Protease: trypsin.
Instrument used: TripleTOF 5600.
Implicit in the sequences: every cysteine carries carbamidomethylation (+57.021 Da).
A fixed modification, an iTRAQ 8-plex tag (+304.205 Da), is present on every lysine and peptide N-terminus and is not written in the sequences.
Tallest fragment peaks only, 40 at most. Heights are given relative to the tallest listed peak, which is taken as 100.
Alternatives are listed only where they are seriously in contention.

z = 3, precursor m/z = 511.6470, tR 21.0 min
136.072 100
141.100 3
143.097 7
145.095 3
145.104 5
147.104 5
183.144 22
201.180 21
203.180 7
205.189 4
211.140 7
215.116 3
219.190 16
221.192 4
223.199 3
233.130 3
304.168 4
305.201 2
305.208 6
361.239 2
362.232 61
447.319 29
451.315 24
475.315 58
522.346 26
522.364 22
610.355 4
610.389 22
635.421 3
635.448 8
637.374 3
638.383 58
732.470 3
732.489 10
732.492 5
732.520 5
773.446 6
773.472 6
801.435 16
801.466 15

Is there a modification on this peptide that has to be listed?
No, none.

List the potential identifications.
GLYYPIAK (high, 99%)

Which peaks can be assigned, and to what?
362.232: b1; 447.319: a2; 451.315: y1; 475.315: b2; 522.364: y2; 610.389: a3; 635.448: y3; 638.383: b3; 732.492: y4; 773.446: a4; 801.435: b4

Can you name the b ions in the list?
b1, b2, b3 and b4.

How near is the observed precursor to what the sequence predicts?
Expected m/z 511.6481; deviation -2.1 ppm.